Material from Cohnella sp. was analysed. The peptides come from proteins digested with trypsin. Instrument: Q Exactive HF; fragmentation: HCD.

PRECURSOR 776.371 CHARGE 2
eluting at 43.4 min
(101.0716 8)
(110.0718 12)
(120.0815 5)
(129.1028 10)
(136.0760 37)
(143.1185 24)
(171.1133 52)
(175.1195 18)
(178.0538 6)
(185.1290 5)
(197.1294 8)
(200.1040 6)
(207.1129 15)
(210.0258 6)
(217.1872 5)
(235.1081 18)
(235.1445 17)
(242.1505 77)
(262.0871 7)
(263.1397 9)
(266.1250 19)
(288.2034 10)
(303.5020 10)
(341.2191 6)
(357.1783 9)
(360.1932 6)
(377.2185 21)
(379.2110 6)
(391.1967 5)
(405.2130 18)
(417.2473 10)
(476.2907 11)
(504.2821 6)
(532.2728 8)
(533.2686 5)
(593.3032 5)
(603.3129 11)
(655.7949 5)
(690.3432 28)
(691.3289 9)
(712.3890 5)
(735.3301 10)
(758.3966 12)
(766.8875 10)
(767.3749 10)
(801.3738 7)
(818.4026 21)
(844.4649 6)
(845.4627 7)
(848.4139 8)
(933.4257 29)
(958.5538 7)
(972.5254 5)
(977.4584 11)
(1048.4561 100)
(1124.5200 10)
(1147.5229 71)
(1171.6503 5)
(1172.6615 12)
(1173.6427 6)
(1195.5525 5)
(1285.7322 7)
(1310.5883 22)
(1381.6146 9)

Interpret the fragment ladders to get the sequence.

The precursor at m/z 776.371, charge 2+, has a neutral mass of 1550.727 Da.

y ladder from the C-terminus, baseline water + proton = 19.018:
y1 175.1195: +156.1017 = R
y2 288.2034: +113.0839 = L/I
y3 417.2473: +129.0439 = E
y4 532.2728: +115.0255 = D
y5 603.3129: +71.0401 = A
y6 690.3432: +87.0303 = S
y7 818.4026: +128.0594 = Q
y8 933.4257: +115.0231 = D
y9 1048.4561: +115.0304 = D
y10 1147.5229: +99.0668 = V
y11 1310.5883: +163.0654 = Y
y12 1381.6146: +71.0263 = A
End of the y ladder to MH+: 170.12 = a mass that would fit A + V, or G + L/I

The b series is read from the N-terminus and starts from a proton (1.007):
b2 171.1133: +170.1060 = a mass that would fit A + V, or G + L/I
b3 242.1505: +71.0372 = A
b4 405.2130: +163.0625 = Y
b5 504.2821: +99.0691 = V

Combined: [170.1060 Da]AYVDDQSADELR. These steps give only the mass of each gap. L stands for leucine or isoleucine, which have the same mass.

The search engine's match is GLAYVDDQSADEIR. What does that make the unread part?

Gap 170.1060 -> GL (170.106)
Peptide mass: 1550.721 Da (calculated).

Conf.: 0.99
Fragment assignments: 101.0716: imm(Q); 136.0760: imm(Y); 143.1185: a2; 171.1133: b2; 175.1195: y1; 185.1290: internal LA; 207.1129: internal AY-CO; 235.1081: internal AY; 235.1445: internal YV-CO; 242.1505: b3; 263.1397: internal YV; 288.2034: y2; 377.2185: a4; 405.2130: b4; 417.2473: y3; 476.2907: a5; 504.2821: b5; 532.2728: y4; 603.3129: y5; 655.7949: y11++; 690.3432: y6; 801.3738: y7-NH3; 818.4026: y7; 933.4257: y8; 1048.4561: y9; 1147.5229: y10; 1310.5883: y11; 1381.6146: y12